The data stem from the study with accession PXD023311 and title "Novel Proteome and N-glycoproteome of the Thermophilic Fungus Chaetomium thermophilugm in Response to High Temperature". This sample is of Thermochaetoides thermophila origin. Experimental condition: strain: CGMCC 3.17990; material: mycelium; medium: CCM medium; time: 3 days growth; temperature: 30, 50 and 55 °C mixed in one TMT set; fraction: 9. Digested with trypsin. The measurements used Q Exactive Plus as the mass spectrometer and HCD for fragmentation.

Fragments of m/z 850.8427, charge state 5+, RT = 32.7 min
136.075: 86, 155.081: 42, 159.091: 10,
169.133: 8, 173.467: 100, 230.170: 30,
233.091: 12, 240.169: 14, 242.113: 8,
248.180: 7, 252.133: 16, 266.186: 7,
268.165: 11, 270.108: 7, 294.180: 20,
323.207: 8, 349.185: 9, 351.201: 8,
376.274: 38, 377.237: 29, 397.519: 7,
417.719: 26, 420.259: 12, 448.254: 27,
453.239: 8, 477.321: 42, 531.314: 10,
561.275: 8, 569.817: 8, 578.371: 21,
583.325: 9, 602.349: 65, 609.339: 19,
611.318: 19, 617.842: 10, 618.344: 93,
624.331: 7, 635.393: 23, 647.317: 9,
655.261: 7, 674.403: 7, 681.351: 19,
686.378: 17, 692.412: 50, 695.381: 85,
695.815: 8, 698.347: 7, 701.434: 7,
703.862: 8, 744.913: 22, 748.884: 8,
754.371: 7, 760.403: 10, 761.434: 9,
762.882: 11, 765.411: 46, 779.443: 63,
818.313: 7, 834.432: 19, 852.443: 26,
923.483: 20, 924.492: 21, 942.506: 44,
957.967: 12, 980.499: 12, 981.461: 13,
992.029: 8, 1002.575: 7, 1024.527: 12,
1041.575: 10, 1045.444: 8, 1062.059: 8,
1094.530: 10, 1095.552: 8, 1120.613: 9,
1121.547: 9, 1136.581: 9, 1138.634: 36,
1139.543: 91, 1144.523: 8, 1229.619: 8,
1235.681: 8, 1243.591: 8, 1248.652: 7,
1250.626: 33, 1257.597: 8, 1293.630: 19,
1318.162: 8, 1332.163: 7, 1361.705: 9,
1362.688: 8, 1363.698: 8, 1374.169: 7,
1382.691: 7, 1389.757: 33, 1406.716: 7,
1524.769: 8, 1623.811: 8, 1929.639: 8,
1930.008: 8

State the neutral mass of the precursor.
Result 4249.177 Da; calc: (m/z − 1.00728) × 5.

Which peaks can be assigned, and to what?
ion	m/z
y1	376.274
y2	477.321
y3	578.371
y4	635.393
y5	692.412
y6	779.443
y7	942.506
y8	1041.575
y9	1138.634
y9²⁺	569.817
y10	1235.681
y10²⁺	618.344
y12	1389.757
y12²⁺	695.381
y13²⁺	744.913
b1	377.237
b3	531.314
b4	602.349
b5	765.411
b6	852.443
b7	923.483
b8	1024.527
b9	1139.543
b11	1293.630
b12	1406.716
b17²⁺	992.029
b20²⁺	1136.581
b22²⁺	1250.626
b23²⁺	1332.163
y5-H2O	674.403
y6-H2O	761.434
y7-H2O	924.492
y9-H2O	1120.613
y10-H2O²⁺	609.339
y12-H2O²⁺	686.378
b6-H2O	834.432
b9-H2O	1121.547
b19-H2O²⁺	1062.059
internal PG	155.081
internal PGP	252.133
internal PGI	268.165
internal DPG	270.108
internal PPV	294.180
internal PGPP	349.185
internal VPGP	351.201
internal PGPPV	448.254
internal PGPPVY	611.318
Y immonium	136.075
tag ion	230.170

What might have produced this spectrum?
[TMT6plex]-FPGAYSATDPGILVNIHSAMNNYVVPGPPVYSGGTTK[TMT6plex]
Confidence in the match: 0.99

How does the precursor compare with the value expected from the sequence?
Using the theoretical m/z of 850.8457, one obtains an error of -3.6 ppm.

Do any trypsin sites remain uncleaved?
Missed cleavages: none.

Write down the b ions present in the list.
b1, b3, b4, b5, b6, b7, b8, b9, b11, b12, b17, b20, b22 and b23.

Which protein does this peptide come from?
lytic cellulose monooxygenase (C4-dehydrogenating) (CTHT_0022130, G0S408, Chaetomium thermophilum), residues 210 to 246.